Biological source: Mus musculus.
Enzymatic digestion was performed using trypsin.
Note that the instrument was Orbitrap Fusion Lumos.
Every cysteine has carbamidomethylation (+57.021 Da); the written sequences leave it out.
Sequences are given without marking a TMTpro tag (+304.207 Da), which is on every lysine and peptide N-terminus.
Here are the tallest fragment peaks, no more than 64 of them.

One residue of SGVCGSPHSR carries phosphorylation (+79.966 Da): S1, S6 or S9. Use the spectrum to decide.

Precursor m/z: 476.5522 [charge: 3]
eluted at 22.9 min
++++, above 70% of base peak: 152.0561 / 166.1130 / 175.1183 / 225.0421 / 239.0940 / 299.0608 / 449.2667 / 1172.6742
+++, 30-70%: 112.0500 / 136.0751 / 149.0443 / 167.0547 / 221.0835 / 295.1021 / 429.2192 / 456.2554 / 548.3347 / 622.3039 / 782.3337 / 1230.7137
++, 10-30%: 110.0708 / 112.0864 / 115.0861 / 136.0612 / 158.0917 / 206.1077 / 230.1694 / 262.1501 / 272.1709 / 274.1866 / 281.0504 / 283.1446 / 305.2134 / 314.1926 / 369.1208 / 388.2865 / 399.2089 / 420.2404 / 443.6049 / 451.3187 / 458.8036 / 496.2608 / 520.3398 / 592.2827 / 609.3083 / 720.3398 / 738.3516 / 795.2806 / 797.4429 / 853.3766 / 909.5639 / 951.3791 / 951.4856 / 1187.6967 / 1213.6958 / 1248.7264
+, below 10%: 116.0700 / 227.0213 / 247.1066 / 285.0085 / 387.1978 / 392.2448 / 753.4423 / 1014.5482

What is seen for y2 at 262.1501, y3 at 399.2089 and y4 at 496.2608 fits S6 and does not fit S9. It is S6, and not S1, that fits b1 at 392.2448, b2 at 449.2667 and b3 at 548.3347. The answer is S6, corresponding to SGVCGS(ph)PHSR.

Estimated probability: 99%
Assigned peaks: immonium H = 110.07, immonium R-NH3 = 112.09, y1-NH3 = 158.09, y1 = 175.12, y2 = 262.15, y5-H3PO4++ = 283.14, intact tag = 305.21, b1 = 392.24, y3 = 399.21, b2 = 449.27, y4 = 496.26, a3 = 520.34, b3 = 548.33, y6-H3PO4 = 622.30, y7-H3PO4 = 782.33